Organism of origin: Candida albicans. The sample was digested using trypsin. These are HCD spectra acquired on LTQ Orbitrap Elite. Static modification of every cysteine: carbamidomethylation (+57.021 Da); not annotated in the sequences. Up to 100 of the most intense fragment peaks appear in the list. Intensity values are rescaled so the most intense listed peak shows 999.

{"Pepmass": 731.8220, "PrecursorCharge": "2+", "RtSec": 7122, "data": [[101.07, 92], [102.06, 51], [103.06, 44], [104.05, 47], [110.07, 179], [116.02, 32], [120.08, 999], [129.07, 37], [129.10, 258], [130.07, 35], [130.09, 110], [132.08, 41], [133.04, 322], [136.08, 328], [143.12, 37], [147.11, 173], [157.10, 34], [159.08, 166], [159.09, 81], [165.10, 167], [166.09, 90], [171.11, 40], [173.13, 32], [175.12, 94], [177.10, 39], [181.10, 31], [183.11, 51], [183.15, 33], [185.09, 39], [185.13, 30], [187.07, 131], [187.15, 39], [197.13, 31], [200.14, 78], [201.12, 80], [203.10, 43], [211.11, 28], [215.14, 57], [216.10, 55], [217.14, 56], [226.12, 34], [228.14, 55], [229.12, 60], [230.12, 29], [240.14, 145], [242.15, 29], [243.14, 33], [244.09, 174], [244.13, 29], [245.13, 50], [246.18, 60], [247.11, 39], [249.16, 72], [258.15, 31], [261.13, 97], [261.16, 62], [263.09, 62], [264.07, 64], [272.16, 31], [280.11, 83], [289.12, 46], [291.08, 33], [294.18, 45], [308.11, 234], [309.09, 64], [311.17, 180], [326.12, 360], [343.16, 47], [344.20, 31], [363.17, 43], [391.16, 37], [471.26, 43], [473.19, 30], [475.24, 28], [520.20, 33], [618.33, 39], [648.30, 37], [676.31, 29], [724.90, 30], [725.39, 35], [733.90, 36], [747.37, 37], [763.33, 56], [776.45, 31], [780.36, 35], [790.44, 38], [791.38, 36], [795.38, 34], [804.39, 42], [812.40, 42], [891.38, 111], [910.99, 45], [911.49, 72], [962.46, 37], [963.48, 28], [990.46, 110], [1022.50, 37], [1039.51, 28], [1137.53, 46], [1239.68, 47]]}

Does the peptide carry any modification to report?
Nope.

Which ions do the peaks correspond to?
y1 +F 166.09 | y2 +C 326.12 | y3 +F 473.19 | b2 +DA 187.07 | b3 +G 244.09 | b4 +F 391.16 | b5 +E 520.20 | b6 +K 648.30 | b7 +D 763.33 | b8 +Q 891.38 | b9 +V 990.46 | b10 +F 1137.53 | y2-18 308.11 | a2 159.08 | a3 216.10 | a4 363.17 | a9 962.46 | internal-DQV 343.16 | internal-KDQV 471.26 | imm Q 101.07 | imm E 102.06 | imm F 120.08 | imm C(cam) 133.04

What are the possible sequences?
DAGFEKDQVFCF, probability 99%

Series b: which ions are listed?
b2, b3, b4, b5, b6, b7, b8, b9 and b10.

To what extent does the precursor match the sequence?
Since the calculated m/z is 731.8190, the error works out to +4.1 ppm.